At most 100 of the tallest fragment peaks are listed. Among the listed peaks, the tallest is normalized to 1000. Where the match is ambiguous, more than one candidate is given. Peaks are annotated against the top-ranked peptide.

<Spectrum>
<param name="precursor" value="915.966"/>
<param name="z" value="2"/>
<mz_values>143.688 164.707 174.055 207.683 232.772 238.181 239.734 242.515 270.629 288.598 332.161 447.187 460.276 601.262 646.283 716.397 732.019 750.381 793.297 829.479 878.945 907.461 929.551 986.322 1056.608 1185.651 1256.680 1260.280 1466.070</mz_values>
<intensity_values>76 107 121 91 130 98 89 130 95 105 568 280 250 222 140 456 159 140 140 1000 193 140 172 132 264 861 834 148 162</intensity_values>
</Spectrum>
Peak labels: y4+ = 460.276 | y6+ = 716.397 | y7+ = 829.479 | y9+ = 1056.608 | y10+ = 1185.651 | y11+ = 1256.680 | y13++ = 750.381 | b2+ = 332.161 | b3+ = 447.187 | b5+ = 646.283 | parent-NH3++ = 907.461
Candidates:
1) LW[Dioxidation]DQAEQVLQQALEK - good, 90%
Elemental formula: C80H127N21O28 | Taxon: Mus musculus | Precursor neutral mass: 1829.917 Da | Residues the ladder does not order: L1-W2, Q7-V8, A12-K15

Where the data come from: The material is from Mus musculus. Conditions of this sample: material: RNA pull-down eluate from differentiated neuronal cell lysate; extract: desthiobiotinylated RNA affinity purification. The digest was prepared with trypsin. Spectra from Q Exactive HF. Fragment peaks have been charge-reduced to 1+ wherever their charge could be determined.